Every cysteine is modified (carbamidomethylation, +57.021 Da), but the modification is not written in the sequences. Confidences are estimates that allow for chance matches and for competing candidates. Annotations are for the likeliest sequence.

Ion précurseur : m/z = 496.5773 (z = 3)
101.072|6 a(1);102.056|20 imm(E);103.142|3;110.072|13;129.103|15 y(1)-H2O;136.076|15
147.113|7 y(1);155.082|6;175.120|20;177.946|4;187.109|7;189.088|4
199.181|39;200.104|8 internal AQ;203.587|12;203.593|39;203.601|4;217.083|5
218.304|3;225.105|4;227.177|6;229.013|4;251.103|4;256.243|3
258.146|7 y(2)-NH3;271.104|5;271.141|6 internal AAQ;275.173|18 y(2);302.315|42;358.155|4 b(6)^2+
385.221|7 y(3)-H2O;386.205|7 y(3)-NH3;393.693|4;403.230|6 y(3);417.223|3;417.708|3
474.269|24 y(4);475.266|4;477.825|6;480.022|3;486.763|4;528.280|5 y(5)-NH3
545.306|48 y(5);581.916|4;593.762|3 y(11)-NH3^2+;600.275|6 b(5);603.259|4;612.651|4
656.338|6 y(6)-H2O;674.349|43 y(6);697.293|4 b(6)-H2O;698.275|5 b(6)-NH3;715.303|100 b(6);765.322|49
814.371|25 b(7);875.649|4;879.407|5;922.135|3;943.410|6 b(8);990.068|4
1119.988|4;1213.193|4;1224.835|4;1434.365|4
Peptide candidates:
#1 QRADEDVEAAQQK - firm
Mods: none | Formula: C59H98N20O25 | Monoisotopic mass: 1486.7012 Da | Matched intensity: 52% | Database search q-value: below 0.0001 | Protein: IRF4-binding protein (DEF6, A5PK34) | Protein positions: 520-532 | Species: Bos taurus | Neutral mass: 1486.710 Da | Order not shown by the fragments: Q1-E5

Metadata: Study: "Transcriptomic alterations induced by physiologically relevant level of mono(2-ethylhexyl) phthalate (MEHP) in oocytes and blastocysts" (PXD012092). Source species: Bos taurus. The study tests whether a physiologically relevant residual level of MEHP (20 nM) during in vitro maturation of bovine oocytes alters the oocytes and the blastocysts derived from them. The oocytes were matured with or without MEHP for 22 h, and a feasibility proteomic comparison was made on pools of 200 mature oocytes per group (control and MEHP). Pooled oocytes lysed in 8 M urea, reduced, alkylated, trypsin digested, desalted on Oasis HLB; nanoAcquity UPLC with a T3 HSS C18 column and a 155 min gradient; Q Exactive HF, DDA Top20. Sample conditions: material: in vitro matured oocytes (pool of 200). Digestion was done with trypsin.